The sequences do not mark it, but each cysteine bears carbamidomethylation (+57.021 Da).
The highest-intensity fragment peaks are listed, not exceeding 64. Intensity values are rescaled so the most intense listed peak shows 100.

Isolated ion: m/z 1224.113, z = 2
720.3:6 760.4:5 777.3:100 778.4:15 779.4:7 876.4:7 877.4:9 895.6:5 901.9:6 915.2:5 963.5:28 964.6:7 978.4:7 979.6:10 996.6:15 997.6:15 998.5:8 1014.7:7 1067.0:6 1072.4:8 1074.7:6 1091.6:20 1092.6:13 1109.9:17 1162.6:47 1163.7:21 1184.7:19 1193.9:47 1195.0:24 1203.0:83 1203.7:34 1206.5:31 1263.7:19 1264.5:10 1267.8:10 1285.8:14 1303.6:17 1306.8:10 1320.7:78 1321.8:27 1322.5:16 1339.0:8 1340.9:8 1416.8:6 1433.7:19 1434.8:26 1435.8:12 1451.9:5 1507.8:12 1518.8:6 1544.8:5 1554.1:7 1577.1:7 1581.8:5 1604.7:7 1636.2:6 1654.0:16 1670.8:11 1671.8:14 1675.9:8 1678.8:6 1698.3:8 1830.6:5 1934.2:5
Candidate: ELSGTIK(carb)EILGTAQSVGCNVDGR - 0.70; alternatively (carb)-ELSGTIKEILGTAQSVGCNVDGR - 0.15; alternatively something unlisted - 0.15
Observed mass: 2446.211 Da
Assignments, assuming the first: y6 at 720.3, y7 at 777.3, y8 at 876.4, y9 at 963.5, y10 at 1091.6, y11 at 1162.6, y12 at 1263.7, y13 at 1320.7, y14 at 1433.7, y16 at 1675.9, b9 at 1014.7, b11 at 1184.7, b12 at 1285.8, b16 at 1670.8, y7-NH3 at 760.4, y10-NH3 at 1074.7, y13-NH3 at 1303.6, y14-NH3 at 1416.8, b9-H2O at 996.6, b9-NH3 at 997.6, b12-H2O at 1267.8, y7 13C at 778.4, y9 13C at 964.6, b9-NH3 13C at 998.5, y10 13C at 1092.6, y11 13C at 1163.7, y12 13C at 1264.5, y13 13C at 1321.8, b16 13C at 1671.8

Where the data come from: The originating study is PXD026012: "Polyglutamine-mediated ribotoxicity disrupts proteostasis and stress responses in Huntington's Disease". Organisms in this study: Homo sapiens and Mus musculus. Experimental condition: method: CID, ion trap MS/MS peak list (MaxQuant). Peptides were produced with trypsin as the protease. MS2 resolution: low (0.5 m/z tolerance).